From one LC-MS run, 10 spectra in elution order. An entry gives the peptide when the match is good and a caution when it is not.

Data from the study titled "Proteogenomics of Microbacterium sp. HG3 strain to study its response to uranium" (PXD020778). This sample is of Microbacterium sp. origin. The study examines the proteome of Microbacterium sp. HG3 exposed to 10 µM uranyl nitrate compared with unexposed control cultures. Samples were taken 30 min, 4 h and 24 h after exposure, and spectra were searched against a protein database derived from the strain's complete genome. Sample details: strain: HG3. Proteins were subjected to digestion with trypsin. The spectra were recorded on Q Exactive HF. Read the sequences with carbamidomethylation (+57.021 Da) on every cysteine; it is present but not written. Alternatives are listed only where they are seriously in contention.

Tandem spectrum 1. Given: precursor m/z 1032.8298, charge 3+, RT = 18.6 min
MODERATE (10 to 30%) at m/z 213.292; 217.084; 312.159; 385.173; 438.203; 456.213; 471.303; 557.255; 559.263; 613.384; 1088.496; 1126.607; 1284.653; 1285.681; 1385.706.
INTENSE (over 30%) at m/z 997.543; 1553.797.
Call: LSETQNEQSAPASEAPATSAEPTGEAAPARK
Reliability: fairly confident, 90%
Competing matches: none close
Assignments:
471.303 y4
613.384 y6 +AA
997.543 y10
1126.607 y11 +E
1284.653 y13 +SA
1385.706 y14 +T
1553.797 y16 +PA
559.263 b5
1088.496 b10
312.159 b3-H2O
217.084 int(SE)
385.173 int(PASE)
456.213 int(PASEA)
557.255 int(PATSAE)

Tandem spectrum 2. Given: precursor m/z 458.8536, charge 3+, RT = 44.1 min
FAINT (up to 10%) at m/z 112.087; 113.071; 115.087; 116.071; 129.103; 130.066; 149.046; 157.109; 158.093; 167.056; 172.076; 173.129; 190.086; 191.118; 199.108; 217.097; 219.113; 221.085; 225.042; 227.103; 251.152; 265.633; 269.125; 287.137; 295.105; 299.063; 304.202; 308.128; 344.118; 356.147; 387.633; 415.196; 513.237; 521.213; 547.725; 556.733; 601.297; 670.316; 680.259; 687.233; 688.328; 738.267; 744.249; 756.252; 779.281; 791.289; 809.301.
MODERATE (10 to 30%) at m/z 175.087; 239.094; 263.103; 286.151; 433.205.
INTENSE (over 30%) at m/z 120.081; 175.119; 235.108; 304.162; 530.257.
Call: DFASIDSAPEER + a calcium ion in place of two protons (+37.947 Da) (site open)
Reliability: fairly confident, 90%
Competing matches: none close
Assignments:
175.119 y1 +R
304.162 y2 +E
433.205 y3 +E
530.257 y4 +P
265.633 y4²⁺
601.297 y5 +A
688.328 y6 +S
521.213 y9²⁺ +SID(+37.95)
556.733 y10²⁺ +A
263.103 b2 +DF
687.233 b6
157.109 y1-H2O
158.093 y1-NH3
286.151 y2-H2O
287.137 y2-NH3
415.196 y3-H2O
513.237 y4-NH3
670.316 y6-H2O
547.725 y10-H2O²⁺
756.252 b7-H2O
235.108 a2
191.118 int(FA-CO)
199.108 int(PE-CO)
219.113 int(FA)
227.103 int(PE)
356.147 int(PEE)
112.087 immonium R-NH3
120.081 immonium F

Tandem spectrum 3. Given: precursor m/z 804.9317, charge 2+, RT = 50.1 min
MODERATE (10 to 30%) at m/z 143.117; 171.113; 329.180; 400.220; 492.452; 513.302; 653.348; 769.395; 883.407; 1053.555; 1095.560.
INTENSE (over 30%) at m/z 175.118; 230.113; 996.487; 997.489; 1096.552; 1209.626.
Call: AVTGALVLDDGLGGGHR at M+1
Reliability: confident, 99%
Competing matches: none close
Assignments:
175.118 y1 +R
653.348 y7
883.407 y9 +DD
996.487 y10 +L
1095.560 y11 +V
171.113 b2 +AV
329.180 b4 +TG
400.220 b5 +A
513.302 b6 +L
143.117 a2
230.113 int(TGA)
997.489 y10 M+1

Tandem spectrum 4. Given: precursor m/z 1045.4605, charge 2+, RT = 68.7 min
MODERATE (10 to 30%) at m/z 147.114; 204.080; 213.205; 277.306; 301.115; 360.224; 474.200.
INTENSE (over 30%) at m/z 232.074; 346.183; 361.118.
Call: CAELCGEYHSMMLFNVK at M+1
Reliability: fairly confident, 85%
Competing matches: something else - doubtful, 15%
Assignments:
147.114 y1 +K
360.224 y3 +NV
232.074 b2 +CA
361.118 b3 +E
474.200 b4 +L
204.080 a2

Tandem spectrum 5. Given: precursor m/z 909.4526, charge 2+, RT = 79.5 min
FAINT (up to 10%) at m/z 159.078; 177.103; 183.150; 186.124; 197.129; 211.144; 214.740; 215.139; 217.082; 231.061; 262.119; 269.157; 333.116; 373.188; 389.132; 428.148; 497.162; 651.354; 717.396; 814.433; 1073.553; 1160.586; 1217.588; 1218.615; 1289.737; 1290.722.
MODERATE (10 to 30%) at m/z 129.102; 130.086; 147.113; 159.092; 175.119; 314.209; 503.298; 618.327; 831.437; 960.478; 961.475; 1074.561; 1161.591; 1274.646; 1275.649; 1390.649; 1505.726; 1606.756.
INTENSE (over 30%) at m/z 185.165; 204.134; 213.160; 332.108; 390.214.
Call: VITN(+0.98)DGGSIENVDIWGK
Reliability: doubtful, 35%
Competing matches: something else - leaning, 65%
Assignments:
147.113 y1 +K
204.134 y2 +G
390.214 y3 +W
503.298 y4 +I
618.327 y5 +D
717.396 y6 +V
831.437 y7 +N
960.478 y8 +E
1160.586 y10 +SI
1274.646 y12 +GG
213.160 b2 +VI
314.209 b3 +T
129.102 y1-H2O
130.086 y1-NH3
186.124 y2-H2O
373.188 y3-NH3
185.165 a2
197.129 int(IT-H2O)
215.139 int(IT)
217.082 int(TN(+0.98))
231.061 int(N(+0.98)D)
332.108 int(TN(+0.98)D)
389.132 int(TN(+0.98)DG)
159.092 immonium W

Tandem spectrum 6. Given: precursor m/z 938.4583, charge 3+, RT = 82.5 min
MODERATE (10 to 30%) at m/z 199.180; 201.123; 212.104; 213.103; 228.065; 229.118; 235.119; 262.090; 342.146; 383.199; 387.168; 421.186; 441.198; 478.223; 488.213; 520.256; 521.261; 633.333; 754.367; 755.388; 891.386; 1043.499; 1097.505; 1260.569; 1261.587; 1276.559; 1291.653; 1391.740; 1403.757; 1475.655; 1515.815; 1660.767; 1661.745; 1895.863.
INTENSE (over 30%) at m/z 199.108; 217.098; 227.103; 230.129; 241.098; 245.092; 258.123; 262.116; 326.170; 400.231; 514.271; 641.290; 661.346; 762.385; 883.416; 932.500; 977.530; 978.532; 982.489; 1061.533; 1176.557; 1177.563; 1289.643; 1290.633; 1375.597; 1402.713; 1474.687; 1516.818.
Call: WAETCEPGEHVLIIDEGLTFNPQR at M+2
Reliability: confident, 99%
Competing matches: none close
Assignments:
400.231 y3 +PQR
514.271 y4 +N
661.346 y5 +F
762.385 y6 +T
932.500 y8 +GL
1061.533 y9 +E
1176.557 y10 +D
1289.643 y11 +I
1402.713 y12 +I
1515.815 y13 +L
258.123 b2 +WA
387.168 b3 +E
488.213 b4 +T
383.199 y3-NH3
230.129 a2
633.333 int(PGEHVL)
1177.563 y10 M+1
1516.818 y13 M+1

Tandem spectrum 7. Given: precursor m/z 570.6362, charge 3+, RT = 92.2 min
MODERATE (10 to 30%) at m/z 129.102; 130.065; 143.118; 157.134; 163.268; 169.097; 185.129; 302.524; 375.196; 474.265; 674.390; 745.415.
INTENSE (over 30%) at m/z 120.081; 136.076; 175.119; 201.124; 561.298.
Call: LASDYFPAVALSVAER at M+1
Reliability: fairly confident, 90%
Competing matches: none close
Assignments:
175.119 y1 +R
375.196 y3 +AE
474.265 y4 +V
561.298 y5 +S
674.390 y6 +L
745.415 y7 +A
185.129 b2 +LA
157.134 a2
169.097 int(PA)
201.124 int(LS)
120.081 immonium F
136.076 immonium Y

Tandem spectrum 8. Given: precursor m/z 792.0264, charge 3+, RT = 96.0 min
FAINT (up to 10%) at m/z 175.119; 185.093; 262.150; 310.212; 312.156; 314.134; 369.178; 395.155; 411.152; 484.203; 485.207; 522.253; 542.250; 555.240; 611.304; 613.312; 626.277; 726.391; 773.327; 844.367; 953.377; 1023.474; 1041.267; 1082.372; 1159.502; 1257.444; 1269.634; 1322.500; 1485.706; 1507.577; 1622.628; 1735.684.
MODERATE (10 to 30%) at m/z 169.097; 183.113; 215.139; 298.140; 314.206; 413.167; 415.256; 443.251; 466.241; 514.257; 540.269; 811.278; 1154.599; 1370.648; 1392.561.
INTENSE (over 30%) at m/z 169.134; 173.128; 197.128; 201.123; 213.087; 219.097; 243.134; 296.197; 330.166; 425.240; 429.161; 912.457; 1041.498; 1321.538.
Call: LSLEPVLDDAPAAEAAPAEDAAAE with a calcium ion in place of two protons (+37.947 Da); the site is not settled
Reliability: tentative, 40%
Competing matches: something else - tentative, 60%
Assignments:
219.097 y2 +AE
773.327 y8
844.367 y9 +A
1321.538 y14
1392.561 y15 +A
1507.577 y16 +D
1622.628 y17 +D
1735.684 y18 +L
201.123 b2 +LS
314.206 b3 +L
443.251 b4 +E
183.113 b2-H2O
296.197 b3-H2O
425.240 b4-H2O
173.128 a2
415.256 a4
298.140 int(PAE)
310.212 int(PVL)
312.156 int(SLE-H2O)
330.166 int(SLE)
369.178 int(APAE)
413.167 int(PAED)
484.203 int(PAEDA)
540.269 int(PVLDD)
555.240 int(PAEDAA)
611.304 int(PVLDDA)

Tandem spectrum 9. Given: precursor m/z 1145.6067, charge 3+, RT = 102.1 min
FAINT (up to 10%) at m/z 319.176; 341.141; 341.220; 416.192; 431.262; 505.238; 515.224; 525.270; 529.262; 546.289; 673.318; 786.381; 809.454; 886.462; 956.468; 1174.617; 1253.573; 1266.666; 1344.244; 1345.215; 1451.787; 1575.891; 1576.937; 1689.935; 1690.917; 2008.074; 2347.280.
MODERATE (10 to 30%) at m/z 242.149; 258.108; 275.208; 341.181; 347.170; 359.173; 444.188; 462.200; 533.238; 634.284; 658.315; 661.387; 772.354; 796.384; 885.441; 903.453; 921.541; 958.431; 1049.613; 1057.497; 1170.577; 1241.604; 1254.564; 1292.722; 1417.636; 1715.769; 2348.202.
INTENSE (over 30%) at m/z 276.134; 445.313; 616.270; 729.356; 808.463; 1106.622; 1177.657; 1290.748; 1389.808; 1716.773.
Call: GFAADATIGVALPDKTSEN(+0.98)WVLAGQLFTDGLKK
Reliability: leaning, 75%
Competing matches: GFAADATIGVALPDKTSENWVLAGQLFTDGLKK at M+1 - doubtful, 5%; something else - doubtful, 20%
The 1 Da shift has two readings: isotope or deamidation.
Assignments, taking the likeliest candidate:
275.208 y2 +KK
445.313 y4 +GL
661.387 y6 +TD
808.463 y7 +F
921.541 y8 +L
1049.613 y9 +Q
1106.622 y10 +G
1177.657 y11 +A
1290.748 y12 +L
1389.808 y13 +V
1575.891 y14 +W
1690.917 y15 +N(+0.98)
2348.202 y21
1174.617 y21²⁺
1266.666 y23²⁺ +AL
1451.787 y27²⁺
276.134 b3 +GFA
347.170 b4 +A
462.200 b5 +D
533.238 b6 +A
634.284 b7 +T
903.453 b10 +IGV
444.188 b5-H2O
515.224 b6-H2O
616.270 b7-H2O
729.356 b8-H2O
786.381 b9-H2O
885.441 b10-H2O
319.176 a4
505.238 a6
242.149 int(QL)
258.108 int(AAD)
341.181 int(PDK)
341.220 int(IGVA)
529.262 int(PDKTS)

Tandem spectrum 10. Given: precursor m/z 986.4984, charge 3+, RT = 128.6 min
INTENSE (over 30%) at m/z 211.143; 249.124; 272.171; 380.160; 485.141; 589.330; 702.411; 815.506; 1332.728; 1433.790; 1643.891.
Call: TFMLGYQTTDGVPITTNDWLLSDVLR at M+1
Reliability: tentative, 55%
Competing matches: something else - tentative, 45%
Assignments:
589.330 y5
702.411 y6 +L
815.506 y7 +L
249.124 b2 +TF
380.160 b3 +M
211.143 int(PI)